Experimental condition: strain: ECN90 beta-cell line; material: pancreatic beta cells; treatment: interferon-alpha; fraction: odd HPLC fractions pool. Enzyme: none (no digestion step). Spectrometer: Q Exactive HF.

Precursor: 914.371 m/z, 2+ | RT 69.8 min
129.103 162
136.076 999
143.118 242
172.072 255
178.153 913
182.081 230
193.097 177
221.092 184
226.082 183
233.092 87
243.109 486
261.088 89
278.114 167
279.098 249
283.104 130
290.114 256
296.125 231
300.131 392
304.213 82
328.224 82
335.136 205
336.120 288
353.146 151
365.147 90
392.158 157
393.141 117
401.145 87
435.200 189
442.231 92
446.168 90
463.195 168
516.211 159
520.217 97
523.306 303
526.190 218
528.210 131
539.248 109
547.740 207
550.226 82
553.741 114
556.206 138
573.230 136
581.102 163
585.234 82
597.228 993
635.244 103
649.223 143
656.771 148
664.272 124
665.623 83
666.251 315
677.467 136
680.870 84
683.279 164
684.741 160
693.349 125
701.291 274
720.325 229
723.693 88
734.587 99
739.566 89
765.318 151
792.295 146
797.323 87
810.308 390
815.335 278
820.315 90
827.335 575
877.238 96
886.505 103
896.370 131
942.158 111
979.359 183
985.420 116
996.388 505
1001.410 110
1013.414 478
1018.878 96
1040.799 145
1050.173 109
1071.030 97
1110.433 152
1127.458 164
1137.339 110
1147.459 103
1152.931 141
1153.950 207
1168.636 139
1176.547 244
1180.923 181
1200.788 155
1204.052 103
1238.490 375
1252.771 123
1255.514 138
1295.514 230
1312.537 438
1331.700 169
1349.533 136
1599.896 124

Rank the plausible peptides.
NQGYSNYWNQGYGNY (confidence 0.99)

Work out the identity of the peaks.
182.081 is y1 | 296.125 is y2 | 353.146 is y3 | 516.211 is y4 | 573.230 is y5 | 701.291 is y6 | 815.335 is y7 | 1001.410 is y8 | 243.109 is b2 | 300.131 is b3 | 463.195 is b4 | 550.226 is b5 | 664.272 is b6 | 827.335 is b7 | 1013.414 is b8 | 1127.458 is b9 | 1255.514 is b10 | 1312.537 is b11 | 278.114 is y2-H2O | 279.098 is y2-NH3 | 335.136 is y3-H2O | 336.120 is y3-NH3 | 556.206 is y5-NH3 | 1147.459 is y9-NH3 | 226.082 is b2-NH3 | 283.104 is b3-NH3 | 446.168 is b4-NH3 | 810.308 is b7-NH3 | 996.388 is b8-NH3 | 1110.433 is b9-NH3 | 1238.490 is b10-NH3 | 1295.514 is b11-NH3 | 435.200 is a4 | 985.420 is a8 | 172.072 is int. GN | 193.097 is int. GY-CO | 221.092 is int. GY | 365.147 is int. YSN | 392.158 is int. GYGN | 528.210 is int. YSNY | 136.076 is immonium Y

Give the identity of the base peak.
The ion immonium Y accounts for m/z 136.076: the immonium ion of tyrosine.

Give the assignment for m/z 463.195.
The ion b4 gives the peak at m/z 463.195; it corresponds to the first 4 residues (NQGY), charge 1+.

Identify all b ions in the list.
b2, b3, b4, b5, b6, b7, b8, b9, b10 and b11.

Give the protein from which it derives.
Heterogeneous nuclear ribonucleoprotein D0 (HNRNPD, Q14103), residues 291 to 305.